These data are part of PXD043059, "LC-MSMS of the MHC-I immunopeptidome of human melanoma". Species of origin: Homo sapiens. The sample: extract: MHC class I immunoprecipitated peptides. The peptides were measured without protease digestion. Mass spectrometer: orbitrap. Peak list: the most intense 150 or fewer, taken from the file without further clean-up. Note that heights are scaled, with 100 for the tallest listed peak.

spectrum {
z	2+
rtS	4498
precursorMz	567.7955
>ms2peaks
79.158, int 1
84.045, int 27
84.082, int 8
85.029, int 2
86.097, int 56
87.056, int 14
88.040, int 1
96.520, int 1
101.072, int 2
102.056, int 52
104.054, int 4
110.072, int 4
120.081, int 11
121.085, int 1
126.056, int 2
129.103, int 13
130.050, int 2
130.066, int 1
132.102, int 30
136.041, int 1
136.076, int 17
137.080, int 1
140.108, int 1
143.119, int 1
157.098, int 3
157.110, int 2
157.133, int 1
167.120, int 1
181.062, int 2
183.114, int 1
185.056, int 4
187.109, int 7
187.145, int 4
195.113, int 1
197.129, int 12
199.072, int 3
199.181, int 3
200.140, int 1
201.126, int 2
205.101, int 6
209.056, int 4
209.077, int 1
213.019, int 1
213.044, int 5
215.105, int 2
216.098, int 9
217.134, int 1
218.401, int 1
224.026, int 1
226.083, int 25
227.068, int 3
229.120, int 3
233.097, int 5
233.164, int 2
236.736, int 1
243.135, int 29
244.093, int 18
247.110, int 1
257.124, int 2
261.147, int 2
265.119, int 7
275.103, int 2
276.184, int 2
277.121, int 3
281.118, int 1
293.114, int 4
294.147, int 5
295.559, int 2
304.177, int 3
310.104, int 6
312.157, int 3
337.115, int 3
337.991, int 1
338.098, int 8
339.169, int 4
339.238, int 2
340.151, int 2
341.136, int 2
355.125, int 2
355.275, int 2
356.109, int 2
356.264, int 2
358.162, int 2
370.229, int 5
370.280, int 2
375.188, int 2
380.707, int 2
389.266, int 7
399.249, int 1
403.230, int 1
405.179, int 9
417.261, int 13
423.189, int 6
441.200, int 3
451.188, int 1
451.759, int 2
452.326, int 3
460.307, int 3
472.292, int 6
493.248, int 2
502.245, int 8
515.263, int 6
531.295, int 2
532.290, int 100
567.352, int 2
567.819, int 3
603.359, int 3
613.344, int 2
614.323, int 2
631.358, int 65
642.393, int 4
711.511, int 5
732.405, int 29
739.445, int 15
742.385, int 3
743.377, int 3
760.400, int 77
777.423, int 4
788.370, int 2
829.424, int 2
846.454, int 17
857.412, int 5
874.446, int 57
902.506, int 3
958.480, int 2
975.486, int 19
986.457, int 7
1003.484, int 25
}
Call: RFLDVENEL
Reliability: secure
PTMs: none | Elemental formula: C50H79N13O17 | Precursor mass error: +4.2 ppm | Bond coverage: 7 of 8 | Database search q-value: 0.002 | Observed mass: 1133.576 Da
Peak identities: immonium E-H2O (84.045); immonium L/I (86.097); immonium N (87.056); immonium D (88.040); immonium E (102.056); immonium F (120.081); immonium F M+1 (121.085); y(1) (132.102); int DV-CO (187.109); int LD-CO (201.126); int DV (215.105); int EN-CO (216.098); int EN-H2O (226.083); int LD (229.120); y(2)-H2O (243.135); int EN (244.093); y(2) (261.147); a(2) (276.184); b(2) (304.177); y(3)-NH3 (358.162); y(3) (375.188); b(6)^2 (380.707); a(3) (389.266); b(3)-H2O (399.249); b(3) (417.261); b(8)-H2O^2 (493.248); b(8)^2 (502.245); b(4)-NH3 (515.263); b(4) (532.290); a(5) (603.359); b(5)-H2O (613.344); b(5)-NH3 (614.323); b(5) (631.358); a(6) (732.405); b(6)-H2O (742.385); b(6)-NH3 (743.377); b(6) (760.400); a(7) (846.454); b(7)-NH3 (857.412); b(7) (874.446); a(8) (975.486); b(8)-NH3 (986.457); b(8) (1003.484)